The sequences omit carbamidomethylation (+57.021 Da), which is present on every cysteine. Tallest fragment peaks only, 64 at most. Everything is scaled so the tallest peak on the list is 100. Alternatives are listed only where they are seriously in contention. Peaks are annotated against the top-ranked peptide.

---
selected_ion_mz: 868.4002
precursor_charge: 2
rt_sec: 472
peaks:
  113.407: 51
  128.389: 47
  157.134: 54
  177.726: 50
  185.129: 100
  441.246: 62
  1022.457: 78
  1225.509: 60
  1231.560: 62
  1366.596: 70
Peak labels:
1022.457: y9
1366.596: y13
185.129: b2
441.246: b5
1231.560: y12-CH4SO
157.134: a2
Shortlist:
  ALGQAASDSSGPEDM[Oxidation]KR (confidence 0.90)
Modifications: oxidation on M15 | Theoretical neutral mass: 1734.7843 Da | Precursor error: +0.9 ppm | Matched intensity: 67% | Organism: Mus musculus | Observed mass: 1734.786 Da | Order not fixed by the main ion series: A1-L2, G3-Q4, A6-D8, S9-R17

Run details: This sample is of Mus musculus origin. Experimental condition: strain: NIH3T3; material: cell lysate; extract: biotinylated 20(S)-hydroxycholesterol probe pulldown. The digest was prepared with trypsin. These are HCD spectra.